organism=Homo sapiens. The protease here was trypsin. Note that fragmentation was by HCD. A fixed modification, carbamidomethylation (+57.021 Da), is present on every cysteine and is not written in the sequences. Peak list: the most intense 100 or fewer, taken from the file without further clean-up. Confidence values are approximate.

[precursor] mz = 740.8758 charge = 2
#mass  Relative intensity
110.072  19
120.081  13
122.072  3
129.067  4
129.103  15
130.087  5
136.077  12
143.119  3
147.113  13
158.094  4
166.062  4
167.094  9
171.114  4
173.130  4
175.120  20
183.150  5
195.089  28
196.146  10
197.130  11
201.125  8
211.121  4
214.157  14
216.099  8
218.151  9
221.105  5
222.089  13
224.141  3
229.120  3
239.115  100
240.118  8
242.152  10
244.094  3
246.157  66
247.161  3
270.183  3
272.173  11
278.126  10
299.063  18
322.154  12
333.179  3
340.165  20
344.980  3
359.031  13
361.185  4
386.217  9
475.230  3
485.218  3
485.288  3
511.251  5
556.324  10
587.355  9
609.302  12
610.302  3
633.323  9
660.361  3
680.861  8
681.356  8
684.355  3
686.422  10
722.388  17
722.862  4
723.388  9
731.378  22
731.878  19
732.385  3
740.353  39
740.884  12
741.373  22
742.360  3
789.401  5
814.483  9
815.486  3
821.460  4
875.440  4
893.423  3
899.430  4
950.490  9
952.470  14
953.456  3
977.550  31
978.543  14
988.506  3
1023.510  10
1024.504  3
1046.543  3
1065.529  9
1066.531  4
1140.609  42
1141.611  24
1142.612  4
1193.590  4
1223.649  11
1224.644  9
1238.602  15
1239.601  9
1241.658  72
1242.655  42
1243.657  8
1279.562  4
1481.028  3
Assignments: {"110.072": "Imm-H", "136.077": "Imm-Y", "158.094": "y1-NH3", "175.120": "y1", "201.125": "internal-ID-CO", "211.121": "a2", "221.105": "b2-H2O", "229.120": "internal-ID", "239.115": "b2", "240.118": "b2 M+1", "246.157": "y2", "247.161": "y2 M+1", "322.154": "b3-H2O", "340.165": "b3", "361.185": "y3", "485.218": "b4-H2O", "587.355": "y5", "609.302": "b10-NH3²⁺", "680.861": "y11-H2O²⁺", "681.356": "y11-NH3²⁺", "686.422": "y6", "731.378": "prec-H2O²⁺", "731.878": "prec-H2O²⁺ M+1", "732.385": "prec-H2O²⁺ M+2", "814.483": "y7", "815.486": "y7 M+1", "893.423": "b7", "977.550": "y8", "1140.609": "y9", "1141.611": "y9 M+1", "1142.612": "y9 M+2", "1223.649": "y10-H2O", "1224.644": "y10-H2O M+1", "1241.658": "y10", "1242.655": "y10 M+1", "1243.657": "y10 M+2"}
Possible sequences:
1) THTYYQVLIDAR selected as M+1 | 90%
Mods: none; Formula: C67H102N18O20; Monoisotopic mass: 1478.7518 Da; Bond coverage: 9 of 11; Protein: Polymerase delta-interacting protein 2 (POLDIP2, Q9Y2S7); Residues: 130-141; Neutral mass: 1479.737 Da (M+1 peak)